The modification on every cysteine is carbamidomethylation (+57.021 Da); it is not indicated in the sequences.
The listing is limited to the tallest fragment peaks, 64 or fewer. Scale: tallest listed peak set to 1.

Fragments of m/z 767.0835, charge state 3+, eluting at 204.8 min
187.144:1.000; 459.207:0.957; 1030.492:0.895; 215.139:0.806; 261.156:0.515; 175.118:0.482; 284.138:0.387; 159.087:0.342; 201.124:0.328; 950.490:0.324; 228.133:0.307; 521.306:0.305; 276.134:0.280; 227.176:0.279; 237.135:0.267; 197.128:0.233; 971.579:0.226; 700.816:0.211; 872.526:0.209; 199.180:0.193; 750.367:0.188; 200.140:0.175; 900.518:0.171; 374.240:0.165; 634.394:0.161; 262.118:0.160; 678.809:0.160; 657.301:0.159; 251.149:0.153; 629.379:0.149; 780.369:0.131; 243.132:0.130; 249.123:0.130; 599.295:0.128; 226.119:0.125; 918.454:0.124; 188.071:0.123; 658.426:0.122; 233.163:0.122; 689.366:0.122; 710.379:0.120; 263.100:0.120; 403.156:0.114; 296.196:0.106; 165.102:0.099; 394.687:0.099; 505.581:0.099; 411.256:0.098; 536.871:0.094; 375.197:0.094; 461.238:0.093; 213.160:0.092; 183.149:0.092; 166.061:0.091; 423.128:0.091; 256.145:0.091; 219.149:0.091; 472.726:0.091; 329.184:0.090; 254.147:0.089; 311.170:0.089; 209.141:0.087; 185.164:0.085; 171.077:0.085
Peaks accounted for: 261.156 = y2, 374.240 = y3, 521.306 = y4, 634.394 = y5, 215.139 = b2, 197.128 = b2-H2O, 411.256 = b4-H2O, 187.144 = a2
Proposed peptide: TIITYPWFQESSVILFLNK
Confidence: probable, 90%
Other candidates: nothing close
Modified residues: none; Share of listed intensity explained: 24%; Source protein: Guanine nucleotide-binding protein subunit alpha (G4V734); Species: Schistosoma mansoni; Observed mass: 2298.229 Da; Order not shown by the fragments: T1-I2, I3-I14, N18-K19

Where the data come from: This one is from Schistosoma mansoni. The sample: material: male head; time: adult, 45 days after mouse infection; sex: male. Digestion: trypsin.